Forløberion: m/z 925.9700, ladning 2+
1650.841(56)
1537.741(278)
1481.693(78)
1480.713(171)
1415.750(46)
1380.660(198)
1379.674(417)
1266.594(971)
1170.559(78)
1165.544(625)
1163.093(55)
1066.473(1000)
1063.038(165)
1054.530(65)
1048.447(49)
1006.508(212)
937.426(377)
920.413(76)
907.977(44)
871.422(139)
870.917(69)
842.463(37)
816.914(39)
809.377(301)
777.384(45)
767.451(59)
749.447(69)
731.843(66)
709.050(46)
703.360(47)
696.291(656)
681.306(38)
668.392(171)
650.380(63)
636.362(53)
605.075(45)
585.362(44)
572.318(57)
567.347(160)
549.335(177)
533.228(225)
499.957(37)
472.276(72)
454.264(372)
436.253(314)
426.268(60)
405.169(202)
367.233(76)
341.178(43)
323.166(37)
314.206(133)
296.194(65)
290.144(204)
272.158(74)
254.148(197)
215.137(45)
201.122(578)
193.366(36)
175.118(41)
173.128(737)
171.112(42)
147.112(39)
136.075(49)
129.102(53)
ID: SILGTLTVEQIYQDRD
Confidence: 0.99
Also possible: none found
Modified residues: none
Precursor mass error: -9.0 ppm
Explained intensity: 76%
Backbone bonds with an ion: 13 of 15
Observed mass: 1849.925 Da
Fragment ions: y2 = 290.144; y3 = 405.169; y4 = 533.228; y5 = 696.291; y6 = 809.377; y7 = 937.426; y8 = 1066.473; y9 = 1165.544; y10 = 1266.594; y11 = 1379.674; y12 = 1480.713; y13 = 1537.741; y14 = 1650.841; b2 = 201.122; b3 = 314.206; b5 = 472.276; b6 = 585.362; y7-NH3 = 920.413; y8-H2O = 1048.447; y14-H2O²⁺ = 816.914; b3-H2O = 296.194; b5-H2O = 454.264; b6-H2O = 567.347; b7-H2O = 668.392; b8-H2O = 767.451; a2 = 173.128; int LG = 171.112; int TL = 215.137; int LGT-H2O = 254.148; int LGT = 272.158; immonium Y = 136.075

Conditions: Organism: Homo sapiens. Peptides were fragmented with HCD.